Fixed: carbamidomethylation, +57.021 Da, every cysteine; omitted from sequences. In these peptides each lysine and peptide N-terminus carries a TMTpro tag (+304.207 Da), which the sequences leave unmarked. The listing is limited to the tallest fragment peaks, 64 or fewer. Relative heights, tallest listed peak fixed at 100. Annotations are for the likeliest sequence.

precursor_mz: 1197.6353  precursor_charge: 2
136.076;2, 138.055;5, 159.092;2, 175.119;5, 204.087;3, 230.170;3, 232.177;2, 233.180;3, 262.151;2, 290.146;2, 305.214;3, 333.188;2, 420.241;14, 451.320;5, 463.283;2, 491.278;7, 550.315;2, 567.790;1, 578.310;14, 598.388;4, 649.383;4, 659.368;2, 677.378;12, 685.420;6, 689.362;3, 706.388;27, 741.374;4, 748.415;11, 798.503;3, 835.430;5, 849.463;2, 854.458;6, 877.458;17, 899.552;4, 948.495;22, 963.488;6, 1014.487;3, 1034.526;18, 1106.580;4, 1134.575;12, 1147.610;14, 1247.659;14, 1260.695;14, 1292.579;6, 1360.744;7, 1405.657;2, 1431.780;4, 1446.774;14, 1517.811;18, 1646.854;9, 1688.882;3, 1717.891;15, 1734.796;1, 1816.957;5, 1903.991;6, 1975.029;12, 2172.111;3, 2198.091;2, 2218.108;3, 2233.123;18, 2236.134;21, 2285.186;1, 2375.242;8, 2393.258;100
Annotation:
175.119,y_1
262.151,y_2
333.188,y_3
706.388,y_6
835.430,y_7
963.488,y_8
1034.526,y_9
1147.610,y_10
1260.695,y_11
1446.774,y_12
1517.811,y_13
1646.854,y_14
1717.891,y_15
1816.957,y_16
1903.991,y_17
1975.029,y_18
420.241,b_1
491.278,b_2
578.310,b_3
677.378,b_4
748.415,b_5
877.458,b_6
948.495,b_7
1134.575,b_8
1247.659,b_9
1360.744,b_10
1431.780,b_11
1688.882,b_13
689.362,y_6-NH3
659.368,b_4-H2O
463.283,a_2
550.315,a_3
649.383,a_4
849.463,a_6
1106.580,a_8
136.076,imm(Y)
159.092,imm(W)
305.214,whole tag
Best hit: DASVAEAWLIAQEPYLASR
Estimated probability: 99%
Chemical formula: C102[13C]7H169N25[15N]2O33; Precursor mass error: +0.4 ppm; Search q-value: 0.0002
Probable co-eluting peptide: GSEYLCYDLSQNPIQSSSDEITLSFK (3+), giving y_1 451.320, y_2 598.388, y_3 685.420, b_4 741.374, y_4 798.503, b_5 854.458, y_5 899.552, b_6 1014.487, b_8 1292.579, b_9 1405.657, b_12 1734.796

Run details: Origin (species): Rattus norvegicus. Experimental condition: material: hippocampus; time: aged (70 weeks old at start); tmt mix: ethanol gavage and water gavage rats; fraction: 24. The protease used was trypsin. The mass spectrometer was Q Exactive HF.